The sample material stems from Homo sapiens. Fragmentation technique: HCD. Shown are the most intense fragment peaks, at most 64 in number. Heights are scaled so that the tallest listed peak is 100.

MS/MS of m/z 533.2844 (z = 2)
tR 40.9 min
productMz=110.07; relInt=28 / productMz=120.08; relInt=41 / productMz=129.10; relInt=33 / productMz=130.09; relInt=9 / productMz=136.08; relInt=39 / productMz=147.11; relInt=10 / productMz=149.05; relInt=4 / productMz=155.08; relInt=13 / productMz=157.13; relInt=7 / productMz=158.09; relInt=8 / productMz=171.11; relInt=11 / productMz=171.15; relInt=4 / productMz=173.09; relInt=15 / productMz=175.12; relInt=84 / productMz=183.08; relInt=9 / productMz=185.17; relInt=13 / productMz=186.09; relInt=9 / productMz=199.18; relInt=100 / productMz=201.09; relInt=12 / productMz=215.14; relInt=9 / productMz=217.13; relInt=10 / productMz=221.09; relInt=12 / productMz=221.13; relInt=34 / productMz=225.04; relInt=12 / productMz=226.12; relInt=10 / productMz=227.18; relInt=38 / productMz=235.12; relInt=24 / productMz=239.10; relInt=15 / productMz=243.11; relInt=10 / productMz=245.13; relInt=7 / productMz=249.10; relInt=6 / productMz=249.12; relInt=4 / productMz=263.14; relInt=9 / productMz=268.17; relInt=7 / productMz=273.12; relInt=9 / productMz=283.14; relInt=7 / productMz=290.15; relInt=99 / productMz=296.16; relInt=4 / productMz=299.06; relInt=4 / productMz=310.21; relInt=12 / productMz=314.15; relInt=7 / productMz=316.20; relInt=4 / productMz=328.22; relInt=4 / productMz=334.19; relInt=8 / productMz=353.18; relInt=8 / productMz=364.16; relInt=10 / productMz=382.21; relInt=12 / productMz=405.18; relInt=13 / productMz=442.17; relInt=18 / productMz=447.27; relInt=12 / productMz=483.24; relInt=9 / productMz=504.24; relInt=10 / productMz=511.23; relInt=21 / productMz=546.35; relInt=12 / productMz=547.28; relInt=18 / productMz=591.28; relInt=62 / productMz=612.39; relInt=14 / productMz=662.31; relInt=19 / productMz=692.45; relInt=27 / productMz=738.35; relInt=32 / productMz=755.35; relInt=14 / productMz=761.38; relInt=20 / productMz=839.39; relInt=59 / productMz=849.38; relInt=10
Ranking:
1) LLTFSVDDR, high, 99%
PTMs: none; Monoisotopic mass: 1064.5502 Da; Precursor mass error: +3.8 ppm; Intensity explained: 51%; Bond coverage: 7 of 8; Measured neutral mass: 1064.554 Da
Peak identities:
y1 175.12
y2 290.15
y3 405.18
y4 504.24
y5 591.28
y6 738.35
y7 839.39
b2 227.18
b3 328.22
y1-NH3 158.09
y2-NH3 273.12
b3-H2O 310.21
a2 199.18
int(LT) 215.14
int(TF-CO) 221.13
int(TF) 249.12
immonium F 120.08
Probably mixed in: PEHFPFVVLGNKVDKEDR, charge 4, m/z 532.28; its peaks: b3 364.16, b4 511.23, y5 662.31, b6 755.35, y6 761.38